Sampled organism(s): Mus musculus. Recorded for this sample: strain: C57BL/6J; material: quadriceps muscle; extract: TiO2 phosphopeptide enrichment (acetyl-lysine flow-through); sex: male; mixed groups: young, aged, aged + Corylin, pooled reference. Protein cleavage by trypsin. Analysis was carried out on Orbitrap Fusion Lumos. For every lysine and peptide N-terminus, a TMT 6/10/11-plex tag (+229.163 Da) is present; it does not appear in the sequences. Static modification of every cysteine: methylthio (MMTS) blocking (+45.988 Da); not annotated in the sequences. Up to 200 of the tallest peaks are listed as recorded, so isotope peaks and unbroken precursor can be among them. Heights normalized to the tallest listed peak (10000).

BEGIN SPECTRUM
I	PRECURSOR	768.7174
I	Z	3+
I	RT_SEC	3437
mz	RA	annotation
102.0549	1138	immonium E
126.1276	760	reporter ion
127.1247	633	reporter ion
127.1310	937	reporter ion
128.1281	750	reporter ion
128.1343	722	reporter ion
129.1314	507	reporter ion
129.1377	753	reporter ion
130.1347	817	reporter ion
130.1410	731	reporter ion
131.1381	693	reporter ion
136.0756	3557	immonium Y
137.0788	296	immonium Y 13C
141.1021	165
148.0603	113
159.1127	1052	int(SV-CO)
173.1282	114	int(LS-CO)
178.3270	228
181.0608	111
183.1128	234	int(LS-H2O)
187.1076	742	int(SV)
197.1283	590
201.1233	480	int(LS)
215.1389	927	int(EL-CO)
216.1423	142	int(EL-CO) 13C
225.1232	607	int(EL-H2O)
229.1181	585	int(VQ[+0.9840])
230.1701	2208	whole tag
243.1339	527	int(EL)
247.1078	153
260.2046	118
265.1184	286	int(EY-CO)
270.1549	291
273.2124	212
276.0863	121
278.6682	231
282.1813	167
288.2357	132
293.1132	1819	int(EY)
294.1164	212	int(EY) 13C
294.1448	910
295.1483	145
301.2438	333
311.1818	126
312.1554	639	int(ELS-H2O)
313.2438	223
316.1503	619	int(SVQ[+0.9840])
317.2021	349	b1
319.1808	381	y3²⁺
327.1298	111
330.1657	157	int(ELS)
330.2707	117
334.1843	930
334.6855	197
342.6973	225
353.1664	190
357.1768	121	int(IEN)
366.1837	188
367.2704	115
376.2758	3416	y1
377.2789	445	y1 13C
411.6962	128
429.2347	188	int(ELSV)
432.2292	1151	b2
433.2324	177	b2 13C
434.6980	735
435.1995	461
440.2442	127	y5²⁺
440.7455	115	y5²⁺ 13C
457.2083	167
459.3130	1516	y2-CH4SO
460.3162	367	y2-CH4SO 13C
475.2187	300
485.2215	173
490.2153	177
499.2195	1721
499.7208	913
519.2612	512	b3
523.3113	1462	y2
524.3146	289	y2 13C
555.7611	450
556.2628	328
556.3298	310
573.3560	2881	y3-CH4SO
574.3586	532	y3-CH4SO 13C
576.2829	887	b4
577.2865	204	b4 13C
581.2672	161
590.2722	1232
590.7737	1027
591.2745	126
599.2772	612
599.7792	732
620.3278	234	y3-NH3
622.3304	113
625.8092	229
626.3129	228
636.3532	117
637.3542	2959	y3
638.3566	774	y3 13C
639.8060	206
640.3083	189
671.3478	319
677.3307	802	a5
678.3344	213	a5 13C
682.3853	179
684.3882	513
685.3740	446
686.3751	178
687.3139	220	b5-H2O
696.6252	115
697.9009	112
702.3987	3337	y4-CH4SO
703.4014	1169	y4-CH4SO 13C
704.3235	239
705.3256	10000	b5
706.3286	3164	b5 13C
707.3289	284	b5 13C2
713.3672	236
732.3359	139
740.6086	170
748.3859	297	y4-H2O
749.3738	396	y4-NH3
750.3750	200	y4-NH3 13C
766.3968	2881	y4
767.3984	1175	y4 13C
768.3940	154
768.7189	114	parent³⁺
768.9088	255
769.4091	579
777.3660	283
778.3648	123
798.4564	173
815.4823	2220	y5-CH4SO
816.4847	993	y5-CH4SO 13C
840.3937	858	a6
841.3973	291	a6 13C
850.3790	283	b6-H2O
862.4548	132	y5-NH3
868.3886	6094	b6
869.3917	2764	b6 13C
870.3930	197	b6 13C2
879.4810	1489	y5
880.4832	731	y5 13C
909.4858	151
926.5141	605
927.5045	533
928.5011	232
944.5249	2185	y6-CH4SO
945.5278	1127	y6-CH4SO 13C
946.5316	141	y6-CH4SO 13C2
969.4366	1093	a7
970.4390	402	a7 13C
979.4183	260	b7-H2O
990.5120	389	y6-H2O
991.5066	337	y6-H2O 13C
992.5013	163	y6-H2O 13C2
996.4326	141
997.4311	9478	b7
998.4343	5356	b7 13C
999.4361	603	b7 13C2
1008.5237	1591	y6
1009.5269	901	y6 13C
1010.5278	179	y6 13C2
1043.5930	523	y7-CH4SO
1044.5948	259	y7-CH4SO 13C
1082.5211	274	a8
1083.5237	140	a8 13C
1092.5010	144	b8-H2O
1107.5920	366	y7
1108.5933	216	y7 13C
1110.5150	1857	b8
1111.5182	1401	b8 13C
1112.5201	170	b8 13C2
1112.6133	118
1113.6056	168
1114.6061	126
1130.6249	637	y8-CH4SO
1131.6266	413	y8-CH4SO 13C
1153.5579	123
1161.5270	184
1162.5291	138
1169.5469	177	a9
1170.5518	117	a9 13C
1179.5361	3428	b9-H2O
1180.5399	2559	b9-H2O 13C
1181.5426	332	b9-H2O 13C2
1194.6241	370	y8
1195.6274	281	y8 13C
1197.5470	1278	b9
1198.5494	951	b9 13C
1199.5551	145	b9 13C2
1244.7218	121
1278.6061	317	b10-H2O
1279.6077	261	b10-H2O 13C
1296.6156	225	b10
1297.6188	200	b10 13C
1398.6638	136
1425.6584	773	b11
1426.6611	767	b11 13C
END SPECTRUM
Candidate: SDSGEYELSVQ[+0.9840]IENM[+15.9949]K
Assignment confidence: firm
Molecular formula: C92[13C]8H160N20[15N]2O37S
Share of listed intensity explained: 84%
Bonds covered: 15 of 15
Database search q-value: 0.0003
Protein: Myosin-binding protein C, fast-type (Mybpc2, Q5XKE0)
Protein positions: 900-915
Precursor neutral mass: 2303.130 Da